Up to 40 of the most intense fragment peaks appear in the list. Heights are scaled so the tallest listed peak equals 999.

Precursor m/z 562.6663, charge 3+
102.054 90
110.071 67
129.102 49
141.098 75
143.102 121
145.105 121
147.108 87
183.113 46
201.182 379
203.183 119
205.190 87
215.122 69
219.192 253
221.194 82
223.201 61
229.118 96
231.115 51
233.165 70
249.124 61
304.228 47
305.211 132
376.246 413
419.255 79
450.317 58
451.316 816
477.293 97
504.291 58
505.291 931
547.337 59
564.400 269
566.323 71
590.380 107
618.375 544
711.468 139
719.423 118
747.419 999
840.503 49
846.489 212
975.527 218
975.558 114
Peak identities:
m/z 451.32: y1
m/z 564.40: y2
m/z 711.47: y3
m/z 840.50: y4
m/z 376.25: b1
m/z 505.29: b2
m/z 618.38: b3
m/z 747.42: b4
m/z 846.49: b5
m/z 975.53: b6
m/z 477.29: a2
m/z 590.38: a3
m/z 719.42: a4
m/z 229.12: EV internal
m/z 102.05: Imm-E
m/z 305.21: intact tag
Hits:
#1 (itraq8)-AELEVEFIK(itraq8) | confident
PTMs: an iTRAQ 8-plex tag on the N-terminus and an iTRAQ 8-plex tag on K9 | Elemental formula: C64[13C]14H128N16[15N]2O22 | Theoretical neutral mass: 1684.9861 Da | Error: -5.3 ppm | Explained intensity: 70% | Protein: Phosphoserine aminotransferase (Ahy_Scaffold1g107191, A0A444WUY4) | Organism: Arachis hypogaea | Residues whose order the peaks leave open: none

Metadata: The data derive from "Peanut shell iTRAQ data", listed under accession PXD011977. Sample: Arachis hypogaea. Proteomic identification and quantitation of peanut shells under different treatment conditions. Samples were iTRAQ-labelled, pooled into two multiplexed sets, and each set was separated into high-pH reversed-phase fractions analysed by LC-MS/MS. Recorded for this sample: run type: fraction series; material: shell; extract: high-pH reversed-phase peptide fraction; itraq channels: mixed treatment conditions. Cleaved with trypsin. The data come from TripleTOF 5600.